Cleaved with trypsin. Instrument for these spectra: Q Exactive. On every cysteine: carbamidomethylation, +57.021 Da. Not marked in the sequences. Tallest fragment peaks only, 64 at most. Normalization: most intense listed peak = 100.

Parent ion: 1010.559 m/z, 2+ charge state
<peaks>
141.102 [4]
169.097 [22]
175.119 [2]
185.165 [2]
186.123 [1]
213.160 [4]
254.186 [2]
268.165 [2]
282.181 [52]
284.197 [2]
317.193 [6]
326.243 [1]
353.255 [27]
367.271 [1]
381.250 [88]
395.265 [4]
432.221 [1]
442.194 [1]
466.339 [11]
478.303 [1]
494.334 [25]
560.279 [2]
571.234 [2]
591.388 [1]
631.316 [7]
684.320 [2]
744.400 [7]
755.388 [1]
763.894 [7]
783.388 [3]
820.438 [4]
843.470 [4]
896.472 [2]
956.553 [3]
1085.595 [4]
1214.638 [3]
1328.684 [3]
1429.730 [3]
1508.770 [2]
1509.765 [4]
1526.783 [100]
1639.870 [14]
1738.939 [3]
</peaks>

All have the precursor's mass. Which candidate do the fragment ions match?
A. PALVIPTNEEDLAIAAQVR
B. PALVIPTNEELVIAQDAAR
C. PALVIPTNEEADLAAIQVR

Option B.

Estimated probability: 0.99
Peak assignments: y1 175.119; y3 317.193; y4 432.221; y5 560.279; y6 631.316; y7 744.400; y8 843.470; y9 956.553; y10 1085.595; y11 1214.638; y12 1328.684; y13 1429.730; y14 1526.783; y14 2+ 763.894; y15 1639.870; y15 2+ 820.438; y16 1738.939; b2 169.097; b3 282.181; b4 381.250; b5 494.334; b6 591.388; y14-H2O 1508.770; y14-NH3 1509.765; y14-NH3 2+ 755.388; a2 141.102; a3 254.186; a4 353.255; a5 466.339; int(LV-CO) 185.165; int(LV) 213.160; int(ALV) 284.197; int(LVI) 326.243; int(PTNE) 442.194; int(PTNEE) 571.234; int(PTNEEL) 684.320